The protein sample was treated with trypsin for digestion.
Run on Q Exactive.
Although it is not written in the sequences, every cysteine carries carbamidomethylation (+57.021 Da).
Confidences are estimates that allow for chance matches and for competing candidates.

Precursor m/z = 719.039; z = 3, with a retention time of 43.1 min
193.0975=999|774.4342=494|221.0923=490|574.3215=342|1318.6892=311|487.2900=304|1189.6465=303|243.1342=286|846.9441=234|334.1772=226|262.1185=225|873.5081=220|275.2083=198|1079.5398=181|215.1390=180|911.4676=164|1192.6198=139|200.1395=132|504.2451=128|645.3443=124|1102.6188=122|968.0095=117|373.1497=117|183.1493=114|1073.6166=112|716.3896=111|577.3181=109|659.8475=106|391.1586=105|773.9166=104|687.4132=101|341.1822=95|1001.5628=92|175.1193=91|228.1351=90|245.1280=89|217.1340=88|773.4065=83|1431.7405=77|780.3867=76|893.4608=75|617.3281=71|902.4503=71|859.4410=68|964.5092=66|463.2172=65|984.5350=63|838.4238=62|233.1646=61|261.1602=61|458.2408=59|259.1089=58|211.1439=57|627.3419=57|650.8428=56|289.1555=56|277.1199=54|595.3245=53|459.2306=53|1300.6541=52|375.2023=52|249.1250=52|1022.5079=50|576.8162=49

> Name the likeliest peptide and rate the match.
1) GYLEFNIESTQVSISPDKK, 99%

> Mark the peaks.
193.0975 a2; 200.1395 NI-CO internal; 215.1390 LE-CO internal; 221.0923 b2; 228.1351 NI internal; 243.1342 LE internal; 249.1250 EF-CO internal; 259.1089 EF-H2O internal; 262.1185 FN internal; 275.2083 y2; 277.1199 EF internal; 334.1772 b3; 341.1822 PDK internal; 375.2023 FNI internal; 463.2172 b4; 487.2900 y4; 504.2451 LEFN internal; 574.3215 y5; 595.3245 y11^2+; 650.8428 y12-H2O^2+; 659.8475 y12^2+; 687.4132 y6; 716.3896 y13^2+; 773.4065 y14^2+; 774.4342 y7; 838.4238 y15-NH3^2+; 846.9441 y15^2+; 873.5081 y8; 911.4676 y16^2+; 968.0095 y17^2+; 984.5350 y9-NH3; 1001.5628 y9; 1102.6188 y10; 1189.6465 y11; 1318.6892 y12

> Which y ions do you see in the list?
y2, y4, y5, y6, y7, y8, y9, y10, y11, y12, y13, y14, y15, y16 and y17.

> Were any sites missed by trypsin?
1, after K18.

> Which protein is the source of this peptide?
Outer membrane protein assembly factor BamA (bamA, A0A0J5WTL1, Burkholderia cepacia), residues 241 to 259 (not unique: other genes encoding it, 2).